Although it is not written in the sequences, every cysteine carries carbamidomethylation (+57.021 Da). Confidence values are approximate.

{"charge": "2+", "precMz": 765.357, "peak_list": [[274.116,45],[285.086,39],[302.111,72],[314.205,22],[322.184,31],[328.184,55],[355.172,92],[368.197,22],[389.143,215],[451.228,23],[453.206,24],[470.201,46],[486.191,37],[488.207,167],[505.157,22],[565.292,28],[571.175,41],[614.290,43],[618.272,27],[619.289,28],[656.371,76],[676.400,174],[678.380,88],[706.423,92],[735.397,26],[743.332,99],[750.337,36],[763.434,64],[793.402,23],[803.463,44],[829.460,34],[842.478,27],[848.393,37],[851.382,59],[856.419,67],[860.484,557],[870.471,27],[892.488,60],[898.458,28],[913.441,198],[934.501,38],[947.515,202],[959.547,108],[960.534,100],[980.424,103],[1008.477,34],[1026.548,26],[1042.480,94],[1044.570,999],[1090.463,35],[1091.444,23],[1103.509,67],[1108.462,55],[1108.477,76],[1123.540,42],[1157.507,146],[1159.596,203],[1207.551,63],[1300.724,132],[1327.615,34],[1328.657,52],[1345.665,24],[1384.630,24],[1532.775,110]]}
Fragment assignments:
  322.184 y2 +FR
  451.228 y3 +E
  614.290 y4 +Y
  743.332 y5 +E
  856.419 y6 +L
  913.441 y7 +G
  1042.480 y8 +E
  1157.507 y9 +D
  1327.615 y11 +GL
Best candidate: TTGLDEGLEYEFR
Match confidence: 90%
Not ruled out: none close
PTMs: none | Elemental formula: C67H100N16O25 | Calculated monoisotopic mass: 1528.7046 Da | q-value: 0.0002 | Protein: Titin (Ttn, A2ASS6) | Taxon: Mus musculus

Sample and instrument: The biological source of the sample is Mus musculus. Sample conditions: material: sperm from caudal epididymis; time: 8 weeks old; multiplexed genotypes: Tmem232 knockout and wild type. For digestion, trypsin was used. The instrument in this experiment was timsTOF Pro. Where isotope peaks gave a fragment's charge, it was converted to its singly charged m/z.